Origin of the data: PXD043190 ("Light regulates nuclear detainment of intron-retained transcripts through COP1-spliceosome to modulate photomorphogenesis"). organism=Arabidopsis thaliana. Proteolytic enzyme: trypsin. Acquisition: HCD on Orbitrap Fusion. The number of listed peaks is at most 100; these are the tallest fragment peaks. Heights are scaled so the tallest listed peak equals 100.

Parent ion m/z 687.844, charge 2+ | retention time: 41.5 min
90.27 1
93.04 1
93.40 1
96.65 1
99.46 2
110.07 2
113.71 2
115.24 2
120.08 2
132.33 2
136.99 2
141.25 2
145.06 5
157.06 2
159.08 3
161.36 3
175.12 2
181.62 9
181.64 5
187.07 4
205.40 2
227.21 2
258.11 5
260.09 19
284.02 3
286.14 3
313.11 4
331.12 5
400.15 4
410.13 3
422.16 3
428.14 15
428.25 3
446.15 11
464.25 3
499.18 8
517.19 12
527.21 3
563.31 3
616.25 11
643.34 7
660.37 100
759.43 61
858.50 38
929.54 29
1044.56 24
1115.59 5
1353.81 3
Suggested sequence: SGDADAVVPVTSTR
Chance of being right: 0.99
Close rivals: none found
Chemical formula: C56H95N17O23
Intensity explained: 85%
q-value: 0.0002
Precursor neutral mass: 1373.673 Da
Residues the ladder does not order: S1-G2, T11-T13
Interpreted peaks:
145.06: b(2)
159.08: int(DA-28)
175.12: y(1)
187.07: int(DA)
258.11: int(ADA)
260.09: b(3)
286.14: int(DAV)
313.11: b(4)-18
331.12: b(4)
428.14: b(5)-18
446.15: b(5)
464.25: y(4)
499.18: b(6)-18
517.19: b(6)
563.31: y(5)
616.25: b(7)
643.34: y(6)-17
660.37: y(6)
759.43: y(7)
858.50: y(8)
929.54: y(9)
1044.56: y(10)
1115.59: y(11)